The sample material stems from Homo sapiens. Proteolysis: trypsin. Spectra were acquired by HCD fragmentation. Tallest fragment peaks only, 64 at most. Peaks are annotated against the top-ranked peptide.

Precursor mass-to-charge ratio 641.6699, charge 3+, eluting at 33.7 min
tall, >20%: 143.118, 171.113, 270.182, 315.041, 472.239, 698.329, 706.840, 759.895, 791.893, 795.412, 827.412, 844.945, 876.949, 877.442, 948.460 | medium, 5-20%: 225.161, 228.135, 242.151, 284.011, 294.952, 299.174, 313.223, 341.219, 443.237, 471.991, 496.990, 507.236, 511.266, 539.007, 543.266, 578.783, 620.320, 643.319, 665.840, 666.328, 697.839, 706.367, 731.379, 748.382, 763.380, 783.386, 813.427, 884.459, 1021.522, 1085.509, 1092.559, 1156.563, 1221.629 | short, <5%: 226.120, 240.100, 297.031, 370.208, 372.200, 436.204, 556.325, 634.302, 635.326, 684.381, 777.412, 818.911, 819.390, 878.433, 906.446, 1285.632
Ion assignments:
- a2, 143.12
- b2, 171.11
- VAG internal, 228.14
- IQ internal, 242.15
- b3, 270.18
- GIQ internal, 299.17
- a4, 313.22
- b4, 341.22
- IQQ internal, 370.21
- y3-CH4SO, 372.20
- y4-CH4SO, 443.24
- y4, 507.24
- y9-CH4SO++, 511.27
- y9++, 543.27
- y5-CH4SO, 556.33
- y10++, 578.78
- y5, 620.32
- y11-NH3++, 634.30
- y6-CH4SO, 684.38
- y12-H2O++, 697.84
- y12-NH3++, 698.33
- y12++, 706.84
- y13-CH4SO++, 731.38
- y6, 748.38
- y14-CH4SO++, 759.90
- y13++, 763.38
- y14-NH3++, 783.39
- y14++, 791.89
- y15-CH4SO++, 795.41
- y7-CH4SO, 813.43
- y15++, 827.41
- y16-CH4SO++, 844.95
- y16++, 876.95
- y8-CH4SO, 884.46
- y8, 948.46
- y9-CH4SO, 1021.52
- y9, 1085.51
- y10-CH4SO, 1092.56
- y10, 1156.56
Candidate sequences: {"AVVAGIQQAHAEQLANM[Oxidation]R": "high"}
Elemental formula: C80H135N27O26S; Calculated monoisotopic mass: 1921.9792 Da; Precursor mass error: +4.5 ppm; Matched intensity: 76%; Protein: MAP kinase-activated protein kinase 5 (MAPKAPK5, Q8IW41); Taxon: Homo sapiens; Measured neutral mass: 1921.988 Da